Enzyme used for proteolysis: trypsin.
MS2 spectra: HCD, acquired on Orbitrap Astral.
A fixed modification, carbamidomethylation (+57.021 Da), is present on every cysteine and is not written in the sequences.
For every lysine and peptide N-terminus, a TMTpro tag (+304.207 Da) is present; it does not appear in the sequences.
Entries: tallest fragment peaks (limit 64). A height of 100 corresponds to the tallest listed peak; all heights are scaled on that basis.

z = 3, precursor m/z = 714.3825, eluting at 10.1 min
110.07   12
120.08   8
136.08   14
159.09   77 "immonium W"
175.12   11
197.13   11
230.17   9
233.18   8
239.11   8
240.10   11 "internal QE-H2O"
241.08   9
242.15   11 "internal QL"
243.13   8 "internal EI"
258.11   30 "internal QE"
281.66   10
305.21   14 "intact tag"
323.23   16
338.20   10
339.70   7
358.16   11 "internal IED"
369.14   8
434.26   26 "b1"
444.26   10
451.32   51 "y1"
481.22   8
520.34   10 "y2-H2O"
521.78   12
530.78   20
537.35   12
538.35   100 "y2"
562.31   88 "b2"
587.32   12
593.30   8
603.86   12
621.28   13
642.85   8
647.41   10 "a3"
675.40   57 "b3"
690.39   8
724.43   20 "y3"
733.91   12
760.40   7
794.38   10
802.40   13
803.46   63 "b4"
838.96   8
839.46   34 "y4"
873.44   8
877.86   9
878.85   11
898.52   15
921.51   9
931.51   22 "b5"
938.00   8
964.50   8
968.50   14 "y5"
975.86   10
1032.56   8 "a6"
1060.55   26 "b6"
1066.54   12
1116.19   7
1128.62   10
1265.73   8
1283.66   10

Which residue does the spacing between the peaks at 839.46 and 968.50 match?
That is a gap of 129.04, so it matches glutamate (E) (residue mass 129.04).

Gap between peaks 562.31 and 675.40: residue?
Here the gap is 113.09, a match for leucine or isoleucine (L/I) with its residue mass of 113.08.

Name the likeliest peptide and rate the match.
1. EQLQQEIEDWSK (99%)

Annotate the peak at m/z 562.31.
At m/z 562.31: b2, corresponding to the first 2 residues (EQ), charge 1+.

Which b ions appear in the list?
b1, b2, b3, b4, b5 and b6.

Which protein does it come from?
Transport and Golgi organization protein 1 homolog (MIA3, Q5JRA6), residues 1361 to 1372.